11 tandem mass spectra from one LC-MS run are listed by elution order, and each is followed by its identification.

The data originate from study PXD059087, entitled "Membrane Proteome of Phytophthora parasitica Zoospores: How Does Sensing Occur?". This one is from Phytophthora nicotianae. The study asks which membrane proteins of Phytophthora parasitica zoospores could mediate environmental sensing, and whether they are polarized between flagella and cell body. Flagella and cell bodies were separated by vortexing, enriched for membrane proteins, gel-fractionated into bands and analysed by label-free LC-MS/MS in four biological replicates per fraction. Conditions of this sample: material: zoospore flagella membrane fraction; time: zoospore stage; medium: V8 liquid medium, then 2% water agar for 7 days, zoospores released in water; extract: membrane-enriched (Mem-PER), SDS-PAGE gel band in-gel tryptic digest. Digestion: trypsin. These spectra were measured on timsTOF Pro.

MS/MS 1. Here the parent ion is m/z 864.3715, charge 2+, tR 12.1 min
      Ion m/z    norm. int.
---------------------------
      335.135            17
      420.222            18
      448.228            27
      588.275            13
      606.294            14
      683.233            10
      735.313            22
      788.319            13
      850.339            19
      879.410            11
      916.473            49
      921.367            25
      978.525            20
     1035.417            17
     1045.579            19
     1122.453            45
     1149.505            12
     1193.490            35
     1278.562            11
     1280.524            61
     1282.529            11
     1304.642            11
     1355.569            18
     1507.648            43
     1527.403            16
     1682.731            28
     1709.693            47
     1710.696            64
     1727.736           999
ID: YGNISASNADC[Carbamidomethyl]EEAAR
Probability correct: 99%
Other contenders: none
Peak assignments: 1727.736 precursor, 1280.524 y12, 1122.453 y10, 1507.648 y14, 1193.490 y11, 921.367 y8, 735.313 y6, 850.339 y7, 1035.417 y9, 335.135 b3, 606.294 b6, 588.275 b6-H2O

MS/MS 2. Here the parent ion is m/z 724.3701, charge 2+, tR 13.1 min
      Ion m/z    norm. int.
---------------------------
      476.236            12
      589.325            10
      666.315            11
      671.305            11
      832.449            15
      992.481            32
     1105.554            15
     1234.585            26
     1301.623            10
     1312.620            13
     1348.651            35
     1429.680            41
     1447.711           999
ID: VNELC[Carbamidomethyl]DKIEAEK
Probability correct: 90%
Other contenders: none
Peak assignments: 1348.651 y11, 992.481 y8, 1234.585 y10, 1105.554 y9, 832.449 y7, 476.236 y4, 666.315 y11-NH3++, 1301.623 b11, 589.325 y5

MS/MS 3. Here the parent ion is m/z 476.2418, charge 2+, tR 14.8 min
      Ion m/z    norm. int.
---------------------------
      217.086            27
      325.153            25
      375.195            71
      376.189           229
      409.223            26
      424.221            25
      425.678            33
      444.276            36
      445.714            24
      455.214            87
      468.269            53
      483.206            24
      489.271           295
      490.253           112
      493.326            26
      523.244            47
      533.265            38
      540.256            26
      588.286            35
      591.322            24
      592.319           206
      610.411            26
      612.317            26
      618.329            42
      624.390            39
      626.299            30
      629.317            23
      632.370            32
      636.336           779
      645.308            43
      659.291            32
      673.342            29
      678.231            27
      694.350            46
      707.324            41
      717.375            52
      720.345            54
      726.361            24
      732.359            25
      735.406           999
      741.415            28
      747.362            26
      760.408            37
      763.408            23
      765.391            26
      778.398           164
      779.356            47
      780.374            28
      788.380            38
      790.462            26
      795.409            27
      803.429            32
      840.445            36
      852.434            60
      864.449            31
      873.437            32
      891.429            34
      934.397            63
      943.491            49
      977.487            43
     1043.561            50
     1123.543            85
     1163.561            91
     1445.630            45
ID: SEVFLNDK
Probability correct: 99%
Other contenders: none
Peak assignments: 735.406 y6, 636.336 y5, 489.271 y4, 376.189 y3, 618.329 y5-H2O, 864.449 y7, 217.086 b2, 424.221 y7-NH3++

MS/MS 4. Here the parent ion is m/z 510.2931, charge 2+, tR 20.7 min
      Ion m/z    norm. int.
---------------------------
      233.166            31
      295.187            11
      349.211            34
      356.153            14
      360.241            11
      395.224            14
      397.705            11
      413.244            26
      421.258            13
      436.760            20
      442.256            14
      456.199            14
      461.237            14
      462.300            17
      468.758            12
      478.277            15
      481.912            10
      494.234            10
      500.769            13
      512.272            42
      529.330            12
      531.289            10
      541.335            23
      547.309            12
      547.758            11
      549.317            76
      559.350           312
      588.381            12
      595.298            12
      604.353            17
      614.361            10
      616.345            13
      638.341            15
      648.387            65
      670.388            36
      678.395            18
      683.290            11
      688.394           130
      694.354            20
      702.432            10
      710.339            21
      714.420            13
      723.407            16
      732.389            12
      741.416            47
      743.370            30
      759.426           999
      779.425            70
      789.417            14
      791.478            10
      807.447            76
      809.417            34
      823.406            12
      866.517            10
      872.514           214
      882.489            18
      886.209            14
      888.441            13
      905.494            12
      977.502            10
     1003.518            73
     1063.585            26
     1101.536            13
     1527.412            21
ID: FLAEPITTK
Probability correct: 99%
Other contenders: none
Peak assignments: 759.426 y7, 559.350 y5, 872.514 y8, 688.394 y6, 741.416 y7-H2O, 670.388 y6-H2O, 349.211 y3, 233.166 a2, 413.244 int PITT, 541.335 y5-H2O, 436.760 y8++, 462.300 y4, 461.237 b4

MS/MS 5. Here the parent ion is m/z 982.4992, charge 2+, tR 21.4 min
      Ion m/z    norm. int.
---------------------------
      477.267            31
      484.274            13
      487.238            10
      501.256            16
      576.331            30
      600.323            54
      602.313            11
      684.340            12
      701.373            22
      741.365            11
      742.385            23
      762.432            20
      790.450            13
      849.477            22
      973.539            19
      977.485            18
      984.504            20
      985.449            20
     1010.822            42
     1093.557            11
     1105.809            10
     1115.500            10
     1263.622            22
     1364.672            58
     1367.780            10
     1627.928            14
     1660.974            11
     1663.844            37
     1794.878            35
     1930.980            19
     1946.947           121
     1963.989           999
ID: VAMNAITGNDQSSVVQTTK
Probability correct: 90%
Other contenders: none
Peak assignments: 1963.989 precursor, 1364.672 y13, 600.323 b6, 477.267 y4, 576.331 y5, 1263.622 y12, 701.373 b7, 849.477 y8, 762.432 y7, 684.340 b7-NH3, 741.365 b8-NH3, 1115.500 b11, 487.238 b5

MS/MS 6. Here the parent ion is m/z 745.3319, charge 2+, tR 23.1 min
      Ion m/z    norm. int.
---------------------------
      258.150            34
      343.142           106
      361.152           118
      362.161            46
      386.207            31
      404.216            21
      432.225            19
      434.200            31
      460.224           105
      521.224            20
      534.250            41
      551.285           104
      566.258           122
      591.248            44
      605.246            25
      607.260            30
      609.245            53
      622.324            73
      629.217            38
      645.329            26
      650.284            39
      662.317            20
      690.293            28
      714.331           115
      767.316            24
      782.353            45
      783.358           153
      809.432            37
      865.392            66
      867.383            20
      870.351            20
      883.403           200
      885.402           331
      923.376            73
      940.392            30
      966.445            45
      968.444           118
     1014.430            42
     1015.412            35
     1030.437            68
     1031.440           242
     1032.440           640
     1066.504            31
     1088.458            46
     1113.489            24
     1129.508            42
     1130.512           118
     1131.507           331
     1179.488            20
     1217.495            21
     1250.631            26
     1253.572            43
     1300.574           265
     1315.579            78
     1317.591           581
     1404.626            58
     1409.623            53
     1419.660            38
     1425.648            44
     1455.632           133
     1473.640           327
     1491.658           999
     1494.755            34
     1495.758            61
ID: SSWVM[Oxidation]TC[Carbamidomethyl]AFEQK
Probability correct: 99%
Other contenders: none
Peak assignments: 883.403 y7, 361.152 b3, 343.142 b3-H2O, 460.224 b4, 551.285 y4, 1315.579 y10, 622.324 y5, 1030.437 y8, 865.392 y7-H2O, 966.445 y8-CH4SO, 782.353 y6, 1129.508 y9, 386.207 y3-H2O, 607.260 b5, 690.293 b6-H2O, 404.216 y3, 432.225 a4

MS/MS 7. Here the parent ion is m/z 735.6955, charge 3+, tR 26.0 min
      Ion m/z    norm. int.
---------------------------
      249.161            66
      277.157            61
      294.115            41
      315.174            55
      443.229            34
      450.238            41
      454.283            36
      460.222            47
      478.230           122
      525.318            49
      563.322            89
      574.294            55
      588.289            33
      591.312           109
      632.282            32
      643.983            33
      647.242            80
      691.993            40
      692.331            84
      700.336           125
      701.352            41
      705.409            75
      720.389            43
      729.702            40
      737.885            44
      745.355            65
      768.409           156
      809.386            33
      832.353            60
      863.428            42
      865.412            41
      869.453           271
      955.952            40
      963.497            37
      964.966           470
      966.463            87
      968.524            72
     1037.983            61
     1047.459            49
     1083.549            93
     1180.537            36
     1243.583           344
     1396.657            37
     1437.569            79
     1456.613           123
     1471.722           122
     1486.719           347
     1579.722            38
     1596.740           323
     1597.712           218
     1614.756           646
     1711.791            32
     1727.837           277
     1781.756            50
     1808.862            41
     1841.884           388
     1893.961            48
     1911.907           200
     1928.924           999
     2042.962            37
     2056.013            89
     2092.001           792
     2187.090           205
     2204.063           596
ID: IYSNIQSGVC[Carbamidomethyl]DVTNEAHGIK
Probability correct: 99%
Other contenders: none
Peak assignments: 1928.924 y18, 2092.001 y19, 1614.756 y15, 964.966 y18++, 1841.884 y17, 1486.719 y14, 1243.583 y11, 1596.740 y15-H2O, 1727.837 y16, 869.453 y8, 1597.712 y15-NH3, 1911.907 y18-NH3, 768.409 y7, 700.336 y13++, 478.230 b4, 591.312 b5, 1083.549 y10, 563.322 a5, 968.524 y9, 249.161 a2, 277.157 b2, 1037.983 y19-NH3++, 574.294 b5-NH3, 525.318 y5, 460.222 b4-H2O, 863.428 b8, 701.352 b6-H2O, 450.238 a4, 729.702 precursor-H2O+++, 955.952 y18-H2O++, 454.283 y4, 443.229 int SNIQ

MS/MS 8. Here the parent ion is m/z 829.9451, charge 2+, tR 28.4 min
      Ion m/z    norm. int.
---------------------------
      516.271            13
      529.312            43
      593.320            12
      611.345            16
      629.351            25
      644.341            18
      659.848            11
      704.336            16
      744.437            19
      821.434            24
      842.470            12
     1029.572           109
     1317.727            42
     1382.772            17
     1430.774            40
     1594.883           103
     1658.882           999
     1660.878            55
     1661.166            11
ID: DLISQM[Oxidation]LVVDPEKR
Probability correct: 90%
Other contenders: none
Peak assignments: 1658.882 precursor, 529.312 y4, 1430.774 y12, 821.434 precursor-NH3++, 644.341 y5, 704.336 b6, 842.470 y7

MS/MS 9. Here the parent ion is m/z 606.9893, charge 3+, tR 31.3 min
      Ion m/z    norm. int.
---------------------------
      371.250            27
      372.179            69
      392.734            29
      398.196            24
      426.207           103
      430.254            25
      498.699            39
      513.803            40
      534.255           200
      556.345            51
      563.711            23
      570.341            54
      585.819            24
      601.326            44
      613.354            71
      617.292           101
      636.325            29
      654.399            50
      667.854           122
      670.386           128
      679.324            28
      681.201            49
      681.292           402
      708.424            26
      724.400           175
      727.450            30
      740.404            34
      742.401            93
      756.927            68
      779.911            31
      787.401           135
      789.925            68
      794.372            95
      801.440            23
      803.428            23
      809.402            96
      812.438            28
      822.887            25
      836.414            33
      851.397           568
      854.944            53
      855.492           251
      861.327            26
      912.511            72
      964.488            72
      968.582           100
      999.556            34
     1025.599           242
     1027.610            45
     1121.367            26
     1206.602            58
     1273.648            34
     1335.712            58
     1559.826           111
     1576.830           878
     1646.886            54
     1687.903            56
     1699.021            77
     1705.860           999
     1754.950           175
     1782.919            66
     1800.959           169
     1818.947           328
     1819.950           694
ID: IEELKELIGLM[Oxidation]EETR
Probability correct: 99%
Other contenders: none
Peak assignments: 1705.860 y14, 1576.830 y13, 851.397 y7, 681.292 y5, 855.492 b7, 1025.599 b9, 534.255 y4, 724.400 y12++, 787.401 y7-CH4SO, 667.854 y11++, 1559.826 y13-NH3, 426.207 y7++, 617.292 y5-CH4SO, 968.582 b8, 794.372 y6, 742.401 b6, 964.488 y8, 613.354 b5, 372.179 b3, 1206.602 y10, 601.326 precursor-NH3+++, 779.911 y13-H2O++

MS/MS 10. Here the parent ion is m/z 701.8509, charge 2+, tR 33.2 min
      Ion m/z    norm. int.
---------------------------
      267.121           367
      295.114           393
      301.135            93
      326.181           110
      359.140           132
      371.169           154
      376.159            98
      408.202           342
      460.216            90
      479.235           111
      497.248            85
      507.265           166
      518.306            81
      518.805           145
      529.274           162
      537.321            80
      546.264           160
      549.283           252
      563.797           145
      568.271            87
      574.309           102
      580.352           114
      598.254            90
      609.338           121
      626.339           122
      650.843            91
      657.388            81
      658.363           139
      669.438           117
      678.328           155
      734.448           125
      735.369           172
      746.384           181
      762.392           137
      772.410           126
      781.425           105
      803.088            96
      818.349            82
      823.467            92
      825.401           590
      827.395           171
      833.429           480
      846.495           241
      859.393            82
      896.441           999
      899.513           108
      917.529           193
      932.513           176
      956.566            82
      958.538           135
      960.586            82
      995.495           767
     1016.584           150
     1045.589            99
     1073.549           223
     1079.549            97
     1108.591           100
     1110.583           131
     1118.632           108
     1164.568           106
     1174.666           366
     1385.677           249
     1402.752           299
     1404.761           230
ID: YMLVAFENM[Oxidation]LR
Probability correct: 99%
Other contenders: none
Peak assignments: 896.441 y7, 995.495 y8, 825.401 y6, 295.114 b2, 267.121 a2, 408.202 b3, 549.283 y4, 507.265 b4, 678.328 y5, 1108.591 y9

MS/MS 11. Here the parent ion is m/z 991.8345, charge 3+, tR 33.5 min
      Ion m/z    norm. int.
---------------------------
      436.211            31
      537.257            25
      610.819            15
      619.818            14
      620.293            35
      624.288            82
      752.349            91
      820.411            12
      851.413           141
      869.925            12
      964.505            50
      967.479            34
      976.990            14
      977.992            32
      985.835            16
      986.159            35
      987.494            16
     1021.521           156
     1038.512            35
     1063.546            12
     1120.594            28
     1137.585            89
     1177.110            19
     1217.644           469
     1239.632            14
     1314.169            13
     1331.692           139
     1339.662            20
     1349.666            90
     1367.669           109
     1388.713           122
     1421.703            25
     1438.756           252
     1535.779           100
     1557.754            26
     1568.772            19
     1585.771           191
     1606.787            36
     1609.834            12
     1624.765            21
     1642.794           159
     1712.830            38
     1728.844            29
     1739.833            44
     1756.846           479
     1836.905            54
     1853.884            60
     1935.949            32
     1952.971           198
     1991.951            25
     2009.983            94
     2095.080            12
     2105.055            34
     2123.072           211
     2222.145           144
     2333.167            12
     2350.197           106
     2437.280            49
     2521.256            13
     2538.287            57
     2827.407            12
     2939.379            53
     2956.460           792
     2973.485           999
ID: NNVLHQNFAVTEAFGNPVGIVQSTSSDK
Probability correct: 99%
Other contenders: none
Peak assignments: 2973.485 precursor, 1756.846 b16, 1217.644 y12, 2123.072 b20, 1952.971 b18, 1585.771 b14, 1642.794 b15, 1021.521 y10, 2222.145 b21, 851.413 y8, 1331.692 y13, 1388.713 y14, 1367.669 b12, 2350.197 b22, 1535.779 y15, 2009.983 b19, 752.349 y7, 1349.666 b12-H2O, 1137.585 b10, 624.288 y6, 1853.884 b17, 2538.287 b24, 1836.905 y18, 964.505 y9, 1739.833 b16-NH3, 1606.787 y16, 1038.512 b9, 986.159 precursor-NH3+++, 2105.055 b20-H2O, 967.479 b8, 1935.949 y19, 436.211 y4, 1728.844 a16, 1120.594 y11, 537.257 y5, 1421.703 b13-NH3, 1991.951 b19-H2O, 1624.765 b15-H2O, 1568.772 b14-NH3, 985.835 precursor-H2O+++, 610.819 b11-H2O++, 976.990 b18++, 619.818 b11++, 2521.256 b24-NH3, 2827.407 b27, 2333.167 b22-NH3, 820.411 b7, 869.925 b16-H2O++, 2095.080 a20